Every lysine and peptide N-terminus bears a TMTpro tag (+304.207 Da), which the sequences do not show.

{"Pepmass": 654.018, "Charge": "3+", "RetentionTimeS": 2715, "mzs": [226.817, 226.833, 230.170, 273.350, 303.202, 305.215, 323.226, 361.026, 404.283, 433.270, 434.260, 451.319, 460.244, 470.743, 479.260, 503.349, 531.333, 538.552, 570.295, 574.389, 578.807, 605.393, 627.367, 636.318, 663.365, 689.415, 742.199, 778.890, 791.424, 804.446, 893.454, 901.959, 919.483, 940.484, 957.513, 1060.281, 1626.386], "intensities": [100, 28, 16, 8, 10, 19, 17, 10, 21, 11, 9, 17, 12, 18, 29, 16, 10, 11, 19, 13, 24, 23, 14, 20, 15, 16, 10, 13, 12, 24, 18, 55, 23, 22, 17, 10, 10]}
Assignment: VVADDQAPAEQ[+0.9840]SLRR [95%]
Modifications: deamidation on Q11
Chemical formula: C76[13C]7H139N23[15N]2O29
Matched intensity: 41%
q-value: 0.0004
Residues the ladder does not order: Q6-A7, P8-Q11, S12-R14
Identified fragments: whole tag (305.215), b1 (404.283), y8-NH3^2 (470.743), y8^2 (479.260), b2 (503.349), y4 (531.333), y10-NH3^2 (570.295), b3 (574.389), y10^2 (578.807), y11^2 (636.318), b4 (689.415), y14^2 (778.890), b5 (804.446), b14^2 (893.454), y8-NH3 (940.484), y8 (957.513)

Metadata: The proteins underwent trypsin digestion. The measurements were made on Orbitrap Fusion Lumos.